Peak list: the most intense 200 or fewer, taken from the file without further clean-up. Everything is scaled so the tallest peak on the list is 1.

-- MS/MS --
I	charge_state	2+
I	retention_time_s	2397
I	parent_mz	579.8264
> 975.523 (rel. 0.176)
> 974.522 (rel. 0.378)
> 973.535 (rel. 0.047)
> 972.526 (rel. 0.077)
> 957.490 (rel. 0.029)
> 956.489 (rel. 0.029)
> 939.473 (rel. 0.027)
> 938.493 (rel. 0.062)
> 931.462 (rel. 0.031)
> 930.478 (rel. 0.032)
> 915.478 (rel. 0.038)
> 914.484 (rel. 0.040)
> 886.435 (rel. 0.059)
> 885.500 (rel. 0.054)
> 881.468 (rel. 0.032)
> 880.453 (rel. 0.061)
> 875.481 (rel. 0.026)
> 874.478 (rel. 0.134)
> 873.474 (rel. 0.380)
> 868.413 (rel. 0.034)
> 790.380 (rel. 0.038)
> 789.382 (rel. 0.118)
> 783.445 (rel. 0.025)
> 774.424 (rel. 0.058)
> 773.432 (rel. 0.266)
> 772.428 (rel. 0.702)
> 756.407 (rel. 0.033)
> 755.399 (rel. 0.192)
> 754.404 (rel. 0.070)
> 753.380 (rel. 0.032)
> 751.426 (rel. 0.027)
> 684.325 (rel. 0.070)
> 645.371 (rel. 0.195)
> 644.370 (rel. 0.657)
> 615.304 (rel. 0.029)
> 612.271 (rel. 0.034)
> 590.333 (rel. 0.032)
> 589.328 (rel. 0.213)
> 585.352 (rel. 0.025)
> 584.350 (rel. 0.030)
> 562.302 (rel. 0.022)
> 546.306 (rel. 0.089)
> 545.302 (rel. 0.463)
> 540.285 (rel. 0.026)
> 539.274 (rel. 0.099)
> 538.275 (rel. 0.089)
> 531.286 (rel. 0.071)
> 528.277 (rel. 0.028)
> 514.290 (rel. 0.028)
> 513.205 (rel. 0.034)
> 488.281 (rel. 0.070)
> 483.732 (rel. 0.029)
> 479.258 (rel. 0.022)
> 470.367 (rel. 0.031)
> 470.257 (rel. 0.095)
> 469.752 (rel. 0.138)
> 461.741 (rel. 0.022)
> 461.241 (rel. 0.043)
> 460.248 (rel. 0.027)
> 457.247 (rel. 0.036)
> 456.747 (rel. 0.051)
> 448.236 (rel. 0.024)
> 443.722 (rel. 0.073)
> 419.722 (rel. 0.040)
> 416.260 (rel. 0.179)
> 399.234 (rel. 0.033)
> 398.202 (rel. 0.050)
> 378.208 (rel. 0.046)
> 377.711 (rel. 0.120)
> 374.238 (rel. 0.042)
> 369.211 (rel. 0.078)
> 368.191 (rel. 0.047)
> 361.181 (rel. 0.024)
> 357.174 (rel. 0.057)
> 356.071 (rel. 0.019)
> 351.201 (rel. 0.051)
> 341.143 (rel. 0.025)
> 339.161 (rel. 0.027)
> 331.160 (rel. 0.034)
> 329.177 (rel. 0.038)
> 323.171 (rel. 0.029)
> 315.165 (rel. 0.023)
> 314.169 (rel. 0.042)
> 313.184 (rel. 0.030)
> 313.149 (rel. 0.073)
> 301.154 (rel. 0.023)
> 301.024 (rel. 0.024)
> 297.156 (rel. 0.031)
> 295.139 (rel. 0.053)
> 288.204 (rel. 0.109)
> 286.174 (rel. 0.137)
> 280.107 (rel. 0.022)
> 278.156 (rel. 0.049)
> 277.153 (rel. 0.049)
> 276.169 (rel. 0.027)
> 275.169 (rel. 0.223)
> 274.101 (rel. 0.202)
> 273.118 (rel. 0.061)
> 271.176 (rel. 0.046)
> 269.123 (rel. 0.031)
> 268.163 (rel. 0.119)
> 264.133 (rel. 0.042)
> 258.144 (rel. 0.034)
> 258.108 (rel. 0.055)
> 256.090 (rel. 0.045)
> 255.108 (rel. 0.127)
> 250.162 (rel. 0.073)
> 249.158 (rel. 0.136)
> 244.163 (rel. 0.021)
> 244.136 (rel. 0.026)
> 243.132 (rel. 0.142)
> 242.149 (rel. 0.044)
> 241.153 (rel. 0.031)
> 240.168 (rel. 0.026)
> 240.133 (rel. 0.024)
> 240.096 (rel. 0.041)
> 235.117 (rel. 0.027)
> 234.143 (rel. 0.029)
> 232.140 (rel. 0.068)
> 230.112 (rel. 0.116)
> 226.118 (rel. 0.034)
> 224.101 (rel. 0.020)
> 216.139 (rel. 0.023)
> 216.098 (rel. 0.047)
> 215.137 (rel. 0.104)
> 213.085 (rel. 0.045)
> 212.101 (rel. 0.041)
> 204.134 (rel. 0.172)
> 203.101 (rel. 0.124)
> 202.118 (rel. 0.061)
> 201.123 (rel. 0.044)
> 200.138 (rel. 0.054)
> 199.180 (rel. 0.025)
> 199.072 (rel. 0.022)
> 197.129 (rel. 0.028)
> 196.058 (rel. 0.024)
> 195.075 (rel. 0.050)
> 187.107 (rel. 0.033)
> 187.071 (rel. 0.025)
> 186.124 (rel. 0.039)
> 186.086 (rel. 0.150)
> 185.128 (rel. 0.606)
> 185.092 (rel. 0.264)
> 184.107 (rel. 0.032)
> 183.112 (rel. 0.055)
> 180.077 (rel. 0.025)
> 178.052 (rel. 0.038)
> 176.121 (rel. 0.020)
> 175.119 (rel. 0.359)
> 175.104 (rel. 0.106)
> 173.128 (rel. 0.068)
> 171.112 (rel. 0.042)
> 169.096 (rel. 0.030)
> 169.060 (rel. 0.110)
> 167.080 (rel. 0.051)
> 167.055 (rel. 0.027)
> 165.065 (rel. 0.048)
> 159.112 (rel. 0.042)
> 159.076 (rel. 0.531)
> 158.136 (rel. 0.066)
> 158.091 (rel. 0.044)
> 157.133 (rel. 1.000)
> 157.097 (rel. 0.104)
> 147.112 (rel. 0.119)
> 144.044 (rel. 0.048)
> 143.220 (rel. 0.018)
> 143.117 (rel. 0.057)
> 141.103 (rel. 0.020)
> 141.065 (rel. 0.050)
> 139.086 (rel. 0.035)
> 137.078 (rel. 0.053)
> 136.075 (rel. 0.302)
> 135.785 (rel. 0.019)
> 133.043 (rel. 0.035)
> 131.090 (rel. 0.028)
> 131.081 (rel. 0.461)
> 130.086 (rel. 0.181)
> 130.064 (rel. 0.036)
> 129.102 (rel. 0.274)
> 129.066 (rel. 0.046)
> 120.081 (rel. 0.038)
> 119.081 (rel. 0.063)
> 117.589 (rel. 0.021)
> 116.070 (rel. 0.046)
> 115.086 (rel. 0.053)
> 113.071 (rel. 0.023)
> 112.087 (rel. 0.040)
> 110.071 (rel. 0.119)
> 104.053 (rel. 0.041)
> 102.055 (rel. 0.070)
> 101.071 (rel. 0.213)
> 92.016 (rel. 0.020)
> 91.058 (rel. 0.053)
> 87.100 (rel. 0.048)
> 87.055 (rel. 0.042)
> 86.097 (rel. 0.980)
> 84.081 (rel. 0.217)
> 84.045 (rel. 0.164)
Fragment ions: 175.119 -> y1, 288.204 -> y2, 416.260 -> y3, 545.302 -> y4, 644.370 -> y5, 772.428 -> y6, 873.474 -> y7, 974.522 -> y8, 185.128 -> b2, 286.174 -> b3, 158.091 -> y1-17, 271.176 -> y2-17, 399.234 -> y3-17, 528.277 -> y4-17, 755.399 -> y6-17, 377.711 -> y6-18^2+, 268.163 -> b3-18, 369.211 -> b4-18, 157.133 -> a2, 185.092 -> internal TT-18, 197.129 -> internal LT-18, 202.118 -> internal TQ-28, 203.101 -> internal TT, 212.101 -> internal TQ-18, 215.137 -> internal LT, 230.112 -> internal TQ, 240.096 -> internal EQ-18, 242.149 -> internal QL, 258.108 -> internal EQ, 313.149 -> internal TTQ-18, 331.160 -> internal TTQ, 357.174 -> internal QVE, 470.257 -> internal VEQL, 84.045 -> Imm-E-18, 86.097 -> Imm-L/I, 101.071 -> Imm-Q, 102.055 -> Imm-E, 112.087 -> Imm-R-17, 87.100 -> Imm-L/I isotope, 158.136 -> a2 isotope, 176.121 -> y1 isotope, 216.139 -> internal LT isotope, 546.306 -> y4 isotope, 645.371 -> y5 isotope, 756.407 -> y6-17 isotope, 773.432 -> y6 isotope, 874.478 -> y7 isotope, 875.481 -> y7 2nd isotope, 975.523 -> y8 isotope
Peptide: ALTTQVEQLR [almost certain]
Mods: none
Precursor error: -1.9 ppm
Bonds covered: 8 of 9
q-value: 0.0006
Source protein: Serine--tRNA ligase (serS, A0A0K2GAW0)
Protein's organism: Nitrospira moscoviensis
Precursor neutral mass: 1157.638 Da

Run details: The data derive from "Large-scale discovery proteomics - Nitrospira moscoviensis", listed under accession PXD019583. In terms of species, the sample is from Nitrospira moscoviensis. The sample: run type: fraction series; strain: M-1; genome: NZ_CP011801.1; material: cells; medium: NOB mineral salts medium with nitrite; setting: membrane bioreactor, steady state; extract: soluble protein fraction, high pH reversed-phase fractionated; fraction: high pH fraction 3. Proteins were cut into peptides with trypsin. The mass spectrometer was Q Exactive.